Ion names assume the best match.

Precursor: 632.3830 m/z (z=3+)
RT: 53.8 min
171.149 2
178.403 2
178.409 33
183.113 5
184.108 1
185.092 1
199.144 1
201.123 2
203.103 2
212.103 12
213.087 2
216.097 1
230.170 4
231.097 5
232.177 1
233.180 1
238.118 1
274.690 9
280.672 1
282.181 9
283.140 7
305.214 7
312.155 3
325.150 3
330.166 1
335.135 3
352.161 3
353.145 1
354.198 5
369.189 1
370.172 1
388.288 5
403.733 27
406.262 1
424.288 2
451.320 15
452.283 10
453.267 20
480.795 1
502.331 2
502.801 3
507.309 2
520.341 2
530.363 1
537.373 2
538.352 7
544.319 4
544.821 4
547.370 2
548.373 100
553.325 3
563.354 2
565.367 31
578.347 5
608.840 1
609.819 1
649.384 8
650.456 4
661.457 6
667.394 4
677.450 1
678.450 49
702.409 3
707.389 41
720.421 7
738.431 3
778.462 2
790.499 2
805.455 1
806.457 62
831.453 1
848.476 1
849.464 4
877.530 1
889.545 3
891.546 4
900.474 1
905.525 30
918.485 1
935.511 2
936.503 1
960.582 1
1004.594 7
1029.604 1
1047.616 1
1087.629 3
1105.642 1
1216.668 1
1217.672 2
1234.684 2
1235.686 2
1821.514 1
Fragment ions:
451.32,y1
548.37,y2
274.69,y2^2
661.46,y3
790.50,y4
891.55,y5
406.26,b1
507.31,b2
578.35,b3
707.39,b4
806.46,b5
905.53,b6
1004.59,b7
1105.64,b8
1234.68,b9
530.36,y2-H2O
1087.63,b8-H2O
1216.67,b9-H2O
778.46,a5
877.53,a6
171.15,int VV-CO
183.11,int VT-H2O
199.14,int VV
201.12,int VT
203.10,int TE-CO
213.09,int TE-H2O
231.10,int TE
312.16,int VTE-H2O
330.17,int VTE
305.21,whole tag
1217.67,b9-H2O 13C
1235.69,b9 13C
Call: [+304.2071]-TTAEVVVTEIPK[+304.2071] (near certain)
Modified residues: a TMTpro tag on the N-terminus and a TMTpro tag on K12; Molecular formula: C73[13C]14H149N15[15N]4O26; Monoisotopic mass: 1894.1272 Da; Error: -0.0 ppm; Matched intensity: 51%; Backbone bonds with an ion: 11 of 11; Protein's organism: Homo sapiens; Precursor neutral mass: 1894.127 Da; Specificity: one end was not made by the enzyme

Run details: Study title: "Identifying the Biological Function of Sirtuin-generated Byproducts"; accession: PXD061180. Species: Homo sapiens. Sample conditions: strain: HCT116; material: cell lysate; extract: soluble fraction after 48-58 °C heat gradient; multiplexed treatments: water control, O-acetyl-ADP-ribose, ADP-ribose, nicotinamide, NAD, AMP (1 mM each). The peptides result from digestion with trypsin. The instrument was Orbitrap Fusion Lumos, and the fragmentation method was HCD.